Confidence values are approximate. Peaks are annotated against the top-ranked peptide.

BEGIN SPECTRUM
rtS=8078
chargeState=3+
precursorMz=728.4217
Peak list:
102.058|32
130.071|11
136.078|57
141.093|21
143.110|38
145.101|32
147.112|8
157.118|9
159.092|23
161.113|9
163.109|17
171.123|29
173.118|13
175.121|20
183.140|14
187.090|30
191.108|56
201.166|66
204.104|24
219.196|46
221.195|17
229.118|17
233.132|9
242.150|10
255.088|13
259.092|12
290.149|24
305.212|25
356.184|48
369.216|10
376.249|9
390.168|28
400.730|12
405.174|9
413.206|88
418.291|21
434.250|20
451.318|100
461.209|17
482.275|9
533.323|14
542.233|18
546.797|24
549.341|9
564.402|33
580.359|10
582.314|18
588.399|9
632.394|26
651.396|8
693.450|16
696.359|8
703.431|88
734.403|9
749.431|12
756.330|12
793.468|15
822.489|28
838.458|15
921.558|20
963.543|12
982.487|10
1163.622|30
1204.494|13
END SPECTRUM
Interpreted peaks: 136.078 is immonium Y | 305.212 is whole tag | 390.168 is internal PYE | 434.250 is b1 | 451.318 is y1 | 533.323 is b2 | 564.402 is y2 | 632.394 is b3 | 693.450 is y3 | 703.431 is b4 | 822.489 is y4 | 921.558 is y5 | 963.543 is b6 | 1163.622 is b8
ID: [iTRAQ8plex]-EVVAPYEAVVEELK[iTRAQ8plex]
Reliability: very strong
Calculated monoisotopic mass: 2182.2347 Da
Intensity explained: 33%
Cleavages seen: 11 of 13
Residues the ladder does not order: P5-Y6, E7-A8

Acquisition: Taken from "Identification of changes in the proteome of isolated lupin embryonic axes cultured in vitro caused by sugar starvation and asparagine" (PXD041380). The study covers Lupinus albus and Lupinus mutabilis. Experimental condition: material: embryonic axes; time: 96 h in vitro culture; medium: Heller medium. For digestion, trypsin was used. Data acquired on Q Exactive.